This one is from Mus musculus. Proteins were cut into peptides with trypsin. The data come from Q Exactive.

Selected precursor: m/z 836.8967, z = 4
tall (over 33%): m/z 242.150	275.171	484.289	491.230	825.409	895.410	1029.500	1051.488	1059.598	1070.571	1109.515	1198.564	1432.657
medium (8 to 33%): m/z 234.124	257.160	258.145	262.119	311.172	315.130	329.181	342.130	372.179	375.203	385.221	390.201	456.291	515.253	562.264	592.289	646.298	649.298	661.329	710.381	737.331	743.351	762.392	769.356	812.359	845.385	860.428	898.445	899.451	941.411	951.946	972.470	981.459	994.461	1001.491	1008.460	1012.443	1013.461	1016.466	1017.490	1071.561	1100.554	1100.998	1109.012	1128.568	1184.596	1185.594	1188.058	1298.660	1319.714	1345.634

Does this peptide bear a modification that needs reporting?
No, nothing to report.

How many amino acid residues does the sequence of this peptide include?
29 residues in total.

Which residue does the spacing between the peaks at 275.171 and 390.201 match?
The two peaks differ by 115.030; this matches aspartate (D), residue mass 115.027.

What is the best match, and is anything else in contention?
RVEVPEDFGVGQEITSYTAREPDTFMDQK
Estimated probability: 0.99

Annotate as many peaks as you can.
275.171 -> y2 | 390.201 -> y3 | 769.356 -> y6 | 491.230 -> y8++ | 895.410 -> y15++ | 951.946 -> y16++ | 1016.466 -> y17++ | 1109.012 -> y19++ | 385.221 -> b3 | 484.289 -> b4 | 710.381 -> b6 | 825.409 -> b7 | 972.470 -> b8 | 1029.500 -> b9 | 515.253 -> b9++ | 1128.568 -> b10 | 1185.594 -> b11 | 257.160 -> y2-H2O | 258.145 -> y2-NH3 | 456.291 -> a4 | 315.130 -> internal GQE | 342.130 -> internal PED | 1109.515 -> y19++ isotope

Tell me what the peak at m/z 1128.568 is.
That peak, m/z 1128.568, is b10: the first 10 residues (RVEVPEDFGV), charge 1+.

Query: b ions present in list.
b3, b4, b6, b7, b8, b9, b10 and b11.

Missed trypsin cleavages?
Yes, 2: after R1 and R20.